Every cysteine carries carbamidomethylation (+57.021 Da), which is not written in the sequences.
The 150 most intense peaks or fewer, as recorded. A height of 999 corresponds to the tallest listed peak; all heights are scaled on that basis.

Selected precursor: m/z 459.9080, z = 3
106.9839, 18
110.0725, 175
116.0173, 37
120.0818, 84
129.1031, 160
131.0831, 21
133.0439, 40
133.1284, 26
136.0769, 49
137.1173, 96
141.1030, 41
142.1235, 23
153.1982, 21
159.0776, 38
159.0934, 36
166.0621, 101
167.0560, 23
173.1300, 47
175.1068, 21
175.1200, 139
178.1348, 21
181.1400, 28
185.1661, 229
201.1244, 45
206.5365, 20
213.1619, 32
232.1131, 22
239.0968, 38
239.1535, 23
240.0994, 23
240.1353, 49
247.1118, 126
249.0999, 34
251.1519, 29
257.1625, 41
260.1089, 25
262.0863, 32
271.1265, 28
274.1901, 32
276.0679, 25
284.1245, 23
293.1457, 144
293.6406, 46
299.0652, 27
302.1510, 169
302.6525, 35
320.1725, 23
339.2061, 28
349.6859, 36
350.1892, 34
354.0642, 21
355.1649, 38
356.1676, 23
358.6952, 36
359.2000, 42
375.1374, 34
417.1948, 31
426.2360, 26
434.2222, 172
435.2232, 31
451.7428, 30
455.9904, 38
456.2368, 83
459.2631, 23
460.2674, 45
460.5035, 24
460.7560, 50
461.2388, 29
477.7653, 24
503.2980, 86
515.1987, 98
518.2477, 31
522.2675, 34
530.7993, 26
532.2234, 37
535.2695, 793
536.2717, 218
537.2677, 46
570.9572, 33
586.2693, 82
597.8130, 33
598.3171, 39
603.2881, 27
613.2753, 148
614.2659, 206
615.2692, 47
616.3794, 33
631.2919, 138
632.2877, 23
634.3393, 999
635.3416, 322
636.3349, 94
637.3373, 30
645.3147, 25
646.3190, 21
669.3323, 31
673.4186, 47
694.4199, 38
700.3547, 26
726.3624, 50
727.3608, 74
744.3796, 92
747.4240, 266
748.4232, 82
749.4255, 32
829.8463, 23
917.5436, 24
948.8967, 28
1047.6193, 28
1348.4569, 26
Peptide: QKDCVIVTCVR
Reliability: 99%
Mods: only the fixed ones | Error: +8.5 ppm | Backbone bonds with an ion: 8 of 10 | From protein: Probable helicase senataxin (SETX, Q7Z333) | Protein's organism: Homo sapiens | Precursor neutral mass: 1376.702 Da
Ion assignments: 120.08 b2-H2O++; 133.04 immonium C(cam); 173.13 int(VT-CO); 175.12 y1; 185.17 int(VI-CO); 201.12 int(VT); 213.16 int(VI); 232.11 int(CV-CO); 239.15 b2-H2O; 240.14 b2-NH3; 257.16 b2; 260.11 int(CV); 262.09 int(TC); 274.19 y2; 276.07 int(DC); 355.16 b3-NH3; 375.14 int(DCV); 417.19 y3-NH3; 434.22 y3; 435.22 y3 iso1; 515.20 b4-NH3; 518.25 y4-NH3; 532.22 b4; 535.27 y4; 536.27 y4 iso1; 613.28 b5-H2O; 614.27 b5-NH3; 615.27 b5-NH3 iso1; 631.29 b5; 634.34 y5; 635.34 y5 iso1; 726.36 b6-H2O; 744.38 b6; 747.42 y6; 748.42 y6 iso1; 749.43 y6 iso2

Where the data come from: Sample: Homo sapiens. Sample details: extract: whole proteome; method: triplex SILAC (light/medium/heavy), basic reversed-phase fractionation, Q Exactive; silac mix: light DMSO, medium lenalidomide 1 uM, heavy lenalidomide 10 uM; fraction: 18. The protein sample was treated with trypsin for digestion. Note that fragmentation was by HCD.